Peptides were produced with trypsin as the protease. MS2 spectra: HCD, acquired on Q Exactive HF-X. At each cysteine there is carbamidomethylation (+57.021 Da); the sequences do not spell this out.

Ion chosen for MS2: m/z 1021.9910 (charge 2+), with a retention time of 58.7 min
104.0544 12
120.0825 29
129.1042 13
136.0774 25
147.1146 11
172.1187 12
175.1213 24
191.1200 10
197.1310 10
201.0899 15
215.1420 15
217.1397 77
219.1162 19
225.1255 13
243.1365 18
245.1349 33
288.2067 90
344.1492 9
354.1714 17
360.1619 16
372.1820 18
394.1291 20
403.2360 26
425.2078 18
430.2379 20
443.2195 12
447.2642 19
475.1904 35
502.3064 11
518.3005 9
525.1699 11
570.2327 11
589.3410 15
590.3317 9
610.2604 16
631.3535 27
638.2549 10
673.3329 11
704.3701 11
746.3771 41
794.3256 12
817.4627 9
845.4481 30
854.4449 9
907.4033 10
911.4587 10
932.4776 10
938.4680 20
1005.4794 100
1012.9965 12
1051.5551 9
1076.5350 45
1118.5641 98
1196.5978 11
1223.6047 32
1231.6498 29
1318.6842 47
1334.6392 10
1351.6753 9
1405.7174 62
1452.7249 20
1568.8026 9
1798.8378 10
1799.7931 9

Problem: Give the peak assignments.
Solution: 175.1213 y1 +R; 288.2067 y2 +I; 403.2360 y3 +D; 502.3064 y4 +V; 631.3535 y5 +E; 746.3771 y6 +D; 845.4481 y7 +V; 1005.4794 y8 +C; 1118.5641 y9 +L; 1231.6498 y10 +L; 1318.6842 y11 +S; 1405.7174 y12 +S; 1798.8378 y15 +DDY; 245.1349 b2 +MI; 360.1619 b3 +D; 475.1904 b4 +D; 638.2549 b5 +Y; 907.4033 b8-H2O; 217.1397 a2; 610.2604 a5; 344.1492 int(IDD); 394.1291 int(DDY); 443.2195 int(VDEV); 104.0544 immonium M; 136.0774 immonium Y

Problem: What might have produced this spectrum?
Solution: MIDDYSSLLCVDEVDIR (0.99)

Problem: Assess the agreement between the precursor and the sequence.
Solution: The computed m/z is 1021.9741; the error is therefore +16.5 ppm.

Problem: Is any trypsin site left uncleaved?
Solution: There are none.

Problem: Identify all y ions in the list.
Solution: y1, y2, y3, y4, y5, y6, y7, y8, y9, y10, y11, y12 and y15.

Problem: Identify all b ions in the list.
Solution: b2, b3, b4 and b5.